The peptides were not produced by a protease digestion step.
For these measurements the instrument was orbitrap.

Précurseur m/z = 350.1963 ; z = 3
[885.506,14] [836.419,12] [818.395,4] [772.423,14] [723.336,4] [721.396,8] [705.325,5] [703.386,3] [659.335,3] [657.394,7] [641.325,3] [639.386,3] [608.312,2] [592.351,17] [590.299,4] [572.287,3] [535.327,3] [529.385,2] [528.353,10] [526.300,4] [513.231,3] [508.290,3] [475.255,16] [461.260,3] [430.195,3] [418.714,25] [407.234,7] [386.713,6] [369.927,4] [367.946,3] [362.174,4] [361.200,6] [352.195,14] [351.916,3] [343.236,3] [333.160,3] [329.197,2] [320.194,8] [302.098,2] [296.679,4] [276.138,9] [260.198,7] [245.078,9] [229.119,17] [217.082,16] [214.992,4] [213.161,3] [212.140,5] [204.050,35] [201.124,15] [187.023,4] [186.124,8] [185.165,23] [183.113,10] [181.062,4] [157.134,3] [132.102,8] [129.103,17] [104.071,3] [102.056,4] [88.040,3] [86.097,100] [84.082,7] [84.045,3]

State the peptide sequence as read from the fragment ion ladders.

Neutral mass 1047.567 Da (precursor m/z 350.1963, 3+).

Start at 19.018 (water plus a proton) and follow the y series from the C-terminus:
y1 132.102: +113.084 = L/I
y2 260.198: +128.096 = K
y3 407.234: +147.036 = M(+15.99)
y4 535.327: +128.093 = K
y5 592.351: +57.024 = G
y6 721.396: +129.045 = E
y7 836.419: +115.023 = D
From the final y ion to the whole peptide (MH+): 212.16 = a mass that would fit L/I + V

From these steps alone: [gap 212.16]DEGKM[+15.9949]KL. I and L are not distinguished.

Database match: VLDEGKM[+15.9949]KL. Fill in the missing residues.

The gap of 212.16 is VL, calculated 212.152.
Calculated mass 1047.563 Da; observed 1047.567 Da.

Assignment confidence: very high, 99%
Fragment annotation: y1+ = 132.102, y2+ = 260.198, y3+ = 407.234, y4+ = 535.327, y5+ = 592.351, y5++ = 296.679, y6+ = 721.396, y6++ = 361.200, y7+ = 836.419, y7++ = 418.714, y8++ = 475.255, b2+ = 213.161, y3-CH4SO+ = 343.236, y5-CH4SO+ = 528.353, y6-CH4SO+ = 657.394, y6-H2O+ = 703.386, y6-H2O++ = 352.195, y7-CH4SO+ = 772.423, y7-CH4SO++ = 386.713, y8-CH4SO+ = 885.506, a2+ = 185.165, int. GK = 186.124, int. LD-CO = 201.124, int. DE-CO = 217.082, int. LD = 229.119, int. DE = 245.078, int. KM[+15.9949] = 276.138, int. DEG = 302.098, int. GKM[+15.9949] = 333.160, int. DEGK = 430.195, E-H2O immonium = 84.045, K-NH3 immonium = 84.082, L/I immonium = 86.097, D immonium = 88.040, E immonium = 102.056